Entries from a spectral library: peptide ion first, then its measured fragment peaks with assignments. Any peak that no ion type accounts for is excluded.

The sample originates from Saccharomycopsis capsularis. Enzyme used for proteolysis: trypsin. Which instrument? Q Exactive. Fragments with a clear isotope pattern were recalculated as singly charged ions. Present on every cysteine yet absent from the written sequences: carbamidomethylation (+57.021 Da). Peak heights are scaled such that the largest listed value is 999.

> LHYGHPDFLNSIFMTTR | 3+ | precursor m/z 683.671
104.053 50 imm. M
110.071 888 imm. H
120.081 468 imm. F
136.075 447 imm. Y
158.092 89 y1-NH3+
175.119 163 y1+
223.155 234 a2+
251.149 999 b2+
276.166 100 y2+
304.649 41 b5++
315.165 62 internal-LNS
358.150 336 internal-HYG
360.154 155 internal-PDF
414.214 150 b3+
495.208 91 internal-HYGH
540.764 42 b9++
580.299 159 a5+
608.289 253 b5+
820.372 861 b7+
855.428 115 y7+
939.444 502 a8+
967.440 571 b8+
969.470 283 y8+
1194.561 188 b10+
Probability correct: 99%